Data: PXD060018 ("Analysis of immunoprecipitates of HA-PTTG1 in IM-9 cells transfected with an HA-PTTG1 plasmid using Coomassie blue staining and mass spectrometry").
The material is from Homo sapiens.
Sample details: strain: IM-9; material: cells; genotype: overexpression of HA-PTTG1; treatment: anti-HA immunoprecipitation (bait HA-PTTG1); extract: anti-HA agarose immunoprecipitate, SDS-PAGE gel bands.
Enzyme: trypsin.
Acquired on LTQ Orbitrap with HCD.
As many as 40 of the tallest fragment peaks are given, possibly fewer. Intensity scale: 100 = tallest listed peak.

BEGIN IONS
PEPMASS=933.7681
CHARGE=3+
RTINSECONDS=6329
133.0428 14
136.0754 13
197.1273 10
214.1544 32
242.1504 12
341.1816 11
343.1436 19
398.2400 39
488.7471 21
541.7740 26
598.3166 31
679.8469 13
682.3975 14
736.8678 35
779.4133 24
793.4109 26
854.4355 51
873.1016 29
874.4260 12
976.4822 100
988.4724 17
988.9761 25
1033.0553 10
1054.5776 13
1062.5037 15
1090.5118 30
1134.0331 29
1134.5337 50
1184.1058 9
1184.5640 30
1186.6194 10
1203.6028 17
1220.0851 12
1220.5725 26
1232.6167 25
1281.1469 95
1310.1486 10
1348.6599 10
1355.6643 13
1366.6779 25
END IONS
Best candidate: LSC[+57.0215]ATSGFTFTDYYMSWVRQPPGK
Confidence: fairly confident, 90%
Modified residues: carbamidomethylation on C3
Formula: C127H183N31O37S2
Calculated monoisotopic mass: 2798.2833 Da
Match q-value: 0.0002
Precursor neutral mass: 2798.282 Da
Order not shown by the fragments: L1-C3, G7-F8, T9-Y13, Y14-M15, S16-V18, R19-Q20, P21-K24
Marked peaks:
133.04: imm(C(cam))
136.08: imm(Y)
343.14: b3-H2O
398.24: y4
682.40: y6
988.47: y16++
988.98: y16++ 13C
1054.58: y9
1090.51: y18++
1134.03: y19++
1134.53: y19++ 13C
1184.56: y20++
1220.09: y21++
1348.66: y11